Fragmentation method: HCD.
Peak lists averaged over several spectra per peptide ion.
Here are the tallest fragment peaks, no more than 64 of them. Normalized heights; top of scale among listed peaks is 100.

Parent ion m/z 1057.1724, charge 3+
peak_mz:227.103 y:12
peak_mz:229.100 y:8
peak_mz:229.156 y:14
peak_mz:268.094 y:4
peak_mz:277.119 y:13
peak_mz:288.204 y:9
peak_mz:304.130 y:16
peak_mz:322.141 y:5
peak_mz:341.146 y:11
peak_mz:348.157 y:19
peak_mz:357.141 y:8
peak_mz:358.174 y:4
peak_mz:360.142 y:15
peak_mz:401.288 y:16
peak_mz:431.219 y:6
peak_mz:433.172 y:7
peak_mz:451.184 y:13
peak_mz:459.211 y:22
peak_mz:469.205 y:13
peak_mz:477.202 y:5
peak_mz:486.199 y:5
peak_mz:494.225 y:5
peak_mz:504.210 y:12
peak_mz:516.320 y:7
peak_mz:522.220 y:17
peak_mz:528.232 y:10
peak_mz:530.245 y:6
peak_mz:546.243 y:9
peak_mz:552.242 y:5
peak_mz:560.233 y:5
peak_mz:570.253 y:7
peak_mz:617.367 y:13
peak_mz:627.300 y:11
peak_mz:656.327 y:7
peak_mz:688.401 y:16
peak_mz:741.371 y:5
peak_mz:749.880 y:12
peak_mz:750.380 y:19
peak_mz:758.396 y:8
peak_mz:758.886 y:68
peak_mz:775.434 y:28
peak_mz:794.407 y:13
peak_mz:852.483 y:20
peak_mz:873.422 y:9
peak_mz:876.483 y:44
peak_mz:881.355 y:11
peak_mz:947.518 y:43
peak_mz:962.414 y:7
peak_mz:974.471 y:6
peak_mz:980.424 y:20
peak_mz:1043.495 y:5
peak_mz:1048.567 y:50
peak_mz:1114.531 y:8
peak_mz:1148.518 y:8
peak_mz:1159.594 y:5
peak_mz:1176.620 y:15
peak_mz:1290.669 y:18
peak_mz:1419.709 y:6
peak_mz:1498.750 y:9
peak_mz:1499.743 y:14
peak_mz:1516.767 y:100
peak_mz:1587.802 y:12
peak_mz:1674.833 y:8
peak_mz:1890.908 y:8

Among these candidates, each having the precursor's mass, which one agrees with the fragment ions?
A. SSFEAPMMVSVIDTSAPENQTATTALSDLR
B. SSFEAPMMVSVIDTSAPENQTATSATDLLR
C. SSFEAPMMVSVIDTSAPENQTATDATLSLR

Option B.

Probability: 0.99
Peak annotations:
  288.204 y2
  401.288 y3
  516.320 y4
  617.367 y5
  688.401 y6
  775.434 y7
  876.483 y8
  947.518 y9
  1048.567 y10
  1176.620 y11
  1290.669 y12
  1419.709 y13
  1516.767 y14
  758.886 y14(2+)
  1587.802 y15
  794.407 y15(2+)
  1674.833 y16
  1890.908 y18
  322.141 b3
  451.184 b4
  522.220 b5
  881.355 b8
  980.424 b9
  1159.594 y11-NH3
  1498.750 y14-H2O
  1499.743 y14-NH3
  749.880 y14-H2O(2+)
  750.380 y14-NH3(2+)
  304.130 b3-H2O
  433.172 b4-H2O
  504.210 b5-H2O
  962.414 b9-H2O
  1148.518 b11-H2O
  494.225 a5
  227.103 internal PE
  229.100 internal PM
  277.119 internal FE
  341.146 internal PEN
  348.157 internal FEA
  360.142 internal PMM
  459.211 internal PMMV
  469.205 internal PENQ
  546.243 internal PMMVS
  570.253 internal PENQT